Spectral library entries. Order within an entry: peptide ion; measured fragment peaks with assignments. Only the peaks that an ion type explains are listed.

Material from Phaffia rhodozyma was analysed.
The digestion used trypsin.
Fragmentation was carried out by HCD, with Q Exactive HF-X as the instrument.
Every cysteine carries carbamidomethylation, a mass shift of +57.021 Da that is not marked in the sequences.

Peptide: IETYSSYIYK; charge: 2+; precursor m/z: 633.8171
129.102 | 19 "y1-H2O+" / 130.086 | 10 "y1-NH3+" / 136.076 | 25 "immonium Y" / 147.113 | 20 "y1+"
203.103 | 6 "int ET-CO" / 213.087 | 5 "int ET-H2O" / 215.139 | 100 "a2+" / 225.124 | 5 "b2-H2O+"
231.097 | 6 "int ET" / 237.123 | 22 "int TY-CO" / 243.134 | 72 "b2+" / 251.102 | 5 "int YS"
265.118 | 7 "int TY" / 310.176 | 30 "y2+" / 320.124 | 7 "int YSS-H2O" / 326.171 | 10 "b3-H2O+"
338.135 | 6 "int YSS" / 344.181 | 10 "b3+" / 364.185 | 5 "int SYI" / 423.260 | 15 "y3+"
586.324 | 6 "y4+" / 673.355 | 9 "y5+" / 760.387 | 45 "y6+" / 923.450 | 19 "y7+"
1024.499 | 62 "y8+" / 1135.531 | 12 "y9-H2O+" / 1153.542 | 16 "y9+"
Chance of being right: 99%

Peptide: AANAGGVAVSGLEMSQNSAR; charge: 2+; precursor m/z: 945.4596
143.081 | 3 "b2+" / 175.119 | 5 "y1+" / 186.087 | 6 "int AN" / 246.156 | 3 "y2+"
257.124 | 25 "b3+" / 285.156 | 7 "int AGGV" / 300.130 | 4 "int NAGG" / 300.166 | 8 "a4+"
328.161 | 13 "b4+" / 333.188 | 4 "y3+" / 368.156 | 4 "b5-NH3+" / 385.183 | 4 "b5+"
425.176 | 15 "b6-NH3+" / 442.203 | 8 "b6+" / 447.231 | 6 "y4+" / 513.279 | 8 "a7+"
523.262 | 3 "b7-H2O+" / 524.246 | 37 "b7-NH3+" / 541.272 | 10 "b7+" / 575.289 | 5 "y5+"
594.299 | 5 "b8-H2O+" / 595.281 | 21 "b8-NH3+" / 612.309 | 12 "b8+" / 662.321 | 15 "y6+"
694.351 | 9 "b9-NH3+" / 711.379 | 6 "b9+" / 793.361 | 17 "y7+" / 922.404 | 19 "y8+"
1035.490 | 9 "y9+" / 1092.509 | 42 "y10+" / 1179.541 | 100 "y11+" / 1278.610 | 49 "y12+"
1331.640 | 4 "y13-H2O+" / 1349.647 | 88 "y13+" / 1448.716 | 11 "y14+" / 1505.738 | 14 "y15+"
1562.759 | 23 "y16+" / 1633.802 | 4 "y17+"
Chance of being right: 99%

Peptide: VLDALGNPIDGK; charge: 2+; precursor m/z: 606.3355
129.102 | 11 "y1-H2O+" / 130.086 | 3 "y1-NH3+" / 147.113 | 7 "y1+" / 157.133 | 3 "int AL-CO"
159.076 | 4 "int DA-CO" / 183.149 | 5 "int PI-CO" / 185.128 | 5 "int AL" / 185.165 | 100 "a2+"
187.071 | 4 "int DA" / 201.124 | 4 "int LD-CO" / 204.134 | 17 "y2+" / 211.144 | 3 "int PI"
212.103 | 3 "int NP" / 213.160 | 35 "b2+" / 229.118 | 9 "int LD" / 269.124 | 5 "int GNP"
285.156 | 3 "int LGN" / 286.139 | 4 "int IDG" / 300.155 | 28 "int LDA" / 319.161 | 20 "y3+"
326.171 | 14 "int PID" / 328.186 | 38 "b3+" / 357.177 | 3 "int DALG" / 371.229 | 5 "a4+"
382.209 | 4 "int LGNP" / 383.191 | 3 "int PIDG" / 399.223 | 19 "b4+" / 413.239 | 4 "int LDAL"
511.288 | 8 "y5-H2O+" / 529.298 | 54 "y5+" / 643.339 | 12 "y6+" / 700.362 | 64 "y7+"
813.446 | 27 "y8+" / 884.484 | 20 "y9+" / 981.496 | 4 "y10-H2O+" / 999.510 | 60 "y10+"
1112.597 | 8 "y11+"
Chance of being right: 99%

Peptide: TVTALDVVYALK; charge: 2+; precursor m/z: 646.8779
129.102 | 4 "y1-H2O+" / 130.086 | 2 "y1-NH3+" / 136.075 | 1 "immonium Y" / 145.097 | 10 "int TA-CO"
147.113 | 4 "y1+" / 173.092 | 11 "int TA" / 173.128 | 100 "a2+" / 183.113 | 1 "b2-H2O+"
201.123 | 37 "b2+" / 229.118 | 1 "int LD" / 235.108 | 1 "int YA" / 260.197 | 4 "y2+"
284.160 | 8 "b3-H2O+" / 286.176 | 2 "int TAL" / 300.154 | 1 "int ALD" / 302.171 | 7 "b3+"
314.171 | 3 "int DVV" / 328.186 | 2 "int LDV" / 331.234 | 7 "y3+" / 334.176 | 2 "int VYA"
355.197 | 9 "b4-H2O+" / 373.208 | 3 "b4+" / 399.224 | 2 "int ALDV" / 401.202 | 4 "int TALD"
427.254 | 1 "int LDVV" / 433.244 | 1 "int VVYA" / 468.282 | 1 "b5-H2O+" / 477.234 | 2 "int DVVY"
494.297 | 16 "y4+" / 593.365 | 9 "y5+" / 637.872 | 2 "p-H2O++" / 692.434 | 9 "y6+"
807.460 | 20 "y7+" / 920.545 | 21 "y8+" / 991.582 | 12 "y9+" / 1092.630 | 37 "y10+"
Chance of being right: 99%